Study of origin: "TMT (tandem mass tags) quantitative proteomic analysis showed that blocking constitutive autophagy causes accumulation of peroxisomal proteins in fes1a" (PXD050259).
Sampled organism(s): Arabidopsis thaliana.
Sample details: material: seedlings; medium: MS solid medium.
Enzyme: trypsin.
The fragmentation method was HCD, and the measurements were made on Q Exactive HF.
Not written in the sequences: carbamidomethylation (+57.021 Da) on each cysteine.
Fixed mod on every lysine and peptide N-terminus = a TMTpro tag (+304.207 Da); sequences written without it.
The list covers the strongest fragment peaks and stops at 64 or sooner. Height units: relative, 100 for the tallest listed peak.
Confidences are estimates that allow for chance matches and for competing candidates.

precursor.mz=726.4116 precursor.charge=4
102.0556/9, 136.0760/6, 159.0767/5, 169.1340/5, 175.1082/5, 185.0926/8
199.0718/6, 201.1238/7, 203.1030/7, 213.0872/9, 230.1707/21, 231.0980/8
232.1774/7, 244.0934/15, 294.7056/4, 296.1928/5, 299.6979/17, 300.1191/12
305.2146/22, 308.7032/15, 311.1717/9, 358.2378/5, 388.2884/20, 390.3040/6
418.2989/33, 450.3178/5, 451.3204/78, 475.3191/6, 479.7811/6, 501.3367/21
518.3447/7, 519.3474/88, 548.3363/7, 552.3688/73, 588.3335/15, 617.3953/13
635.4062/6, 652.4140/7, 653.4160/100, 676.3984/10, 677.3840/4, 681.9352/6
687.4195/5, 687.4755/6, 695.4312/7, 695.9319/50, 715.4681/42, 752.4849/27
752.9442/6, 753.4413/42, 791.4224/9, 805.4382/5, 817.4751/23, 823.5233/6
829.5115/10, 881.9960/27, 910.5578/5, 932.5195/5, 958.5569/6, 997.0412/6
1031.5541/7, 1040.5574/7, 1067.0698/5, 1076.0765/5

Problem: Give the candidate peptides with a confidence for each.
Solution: {"LTPVNEKDQETESAVTTK": 0.99}

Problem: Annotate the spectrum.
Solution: [(102.06, "Imm-E"), (159.08, "SA internal"), (175.11, "TT-CO internal"), (185.09, "TT-H2O internal"), (201.12, "VT internal"), (203.10, "TT internal"), (213.09, "ET-H2O internal"), (231.10, "ET internal"), (244.09, "NE internal"), (305.21, "cleaved tag"), (311.17, "PVN internal"), (390.30, "a1"), (418.30, "b1"), (451.32, "y1"), (501.34, "b2-H2O"), (519.35, "b2"), (548.34, "KD internal"), (552.37, "y2"), (635.41, "y3-H2O"), (653.42, "y3"), (676.40, "NEK internal"), (677.38, "EKD internal"), (687.42, "b7-NH3 2+"), (687.48, "a4"), (695.93, "b7 2+"), (715.47, "b4"), (752.48, "y4"), (753.44, "b8 2+"), (791.42, "NEKD internal"), (805.44, "EKDQ internal"), (817.48, "b9 2+"), (823.52, "y5"), (829.51, "b5"), (882.00, "b10 2+"), (910.56, "y6"), (932.52, "b11 2+"), (958.56, "b6"), (997.04, "b12 2+"), (1031.55, "b13-H2O 2+"), (1040.56, "b13 2+"), (1067.07, "b14-H2O 2+"), (1076.08, "b14 2+")]

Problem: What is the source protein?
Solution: Low-temperature-induced 78 kDa protein (RD29A, Q06738), residues 536 to 553; number of other genes with the same peptide: 3.

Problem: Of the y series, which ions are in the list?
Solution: y1, y2, y3, y4, y5 and y6.

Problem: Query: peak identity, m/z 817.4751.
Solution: m/z 817.4751 corresponds to b9 2+, i.e. the first 9 residues (LTPVNEKDQ), charge 2+.

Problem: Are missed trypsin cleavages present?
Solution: 1 missed: after K7.